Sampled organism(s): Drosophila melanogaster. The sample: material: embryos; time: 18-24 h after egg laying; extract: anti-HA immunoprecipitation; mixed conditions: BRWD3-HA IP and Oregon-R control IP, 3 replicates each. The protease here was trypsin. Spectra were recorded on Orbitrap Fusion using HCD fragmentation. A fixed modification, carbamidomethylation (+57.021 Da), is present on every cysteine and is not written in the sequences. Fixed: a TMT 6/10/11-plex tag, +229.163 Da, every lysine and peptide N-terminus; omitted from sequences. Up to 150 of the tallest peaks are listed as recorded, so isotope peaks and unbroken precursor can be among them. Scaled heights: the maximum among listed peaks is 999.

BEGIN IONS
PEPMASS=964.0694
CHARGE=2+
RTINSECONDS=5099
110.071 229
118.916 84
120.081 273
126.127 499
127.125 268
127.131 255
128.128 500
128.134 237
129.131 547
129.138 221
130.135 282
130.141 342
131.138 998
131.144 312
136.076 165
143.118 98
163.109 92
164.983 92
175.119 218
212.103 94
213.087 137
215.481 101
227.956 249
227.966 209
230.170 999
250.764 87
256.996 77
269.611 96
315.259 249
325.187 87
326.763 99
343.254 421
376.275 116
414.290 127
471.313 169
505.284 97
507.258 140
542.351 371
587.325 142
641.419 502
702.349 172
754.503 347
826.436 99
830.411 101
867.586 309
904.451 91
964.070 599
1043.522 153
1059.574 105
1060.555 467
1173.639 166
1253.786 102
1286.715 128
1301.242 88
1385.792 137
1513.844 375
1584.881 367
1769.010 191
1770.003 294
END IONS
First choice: IAGAVILPNLGGIYNGR
Reliability: 99%
Competing matches: none
Formula: C85[13C]4H148N23[15N]O23; Precursor error: -0.6 ppm; Matched intensity: 76%; Bond coverage: 8 of 16; Protein match: GH02075p (Tspo, Q9VPR1); Observed mass: 1926.124 Da; Residues the ladder does not order: P8-G16
Peak annotations: 230.170 tag ion, 131.138 reporter ion, 964.070 prec++, 129.131 reporter ion, 641.419 b5, 128.128 reporter ion, 126.127 reporter ion, 1060.555 y10, 343.254 b1, 1513.844 y15, 542.351 b4, 1584.881 y16, 754.503 b6, 130.141 reporter ion, 131.144 reporter ion, 867.586 b7, 130.135 reporter ion, 127.125 reporter ion, 127.131 reporter ion, 315.259 a1, 128.134 reporter ion, 129.138 reporter ion, 175.119 y1, 471.313 b3, 1173.639 y11, 136.076 Imm-Y, 1043.522 y10-NH3, 587.325 y11++, 1385.792 y13, 1286.715 y12, 414.290 b2, 212.103 PN internal, 325.187 LPN internal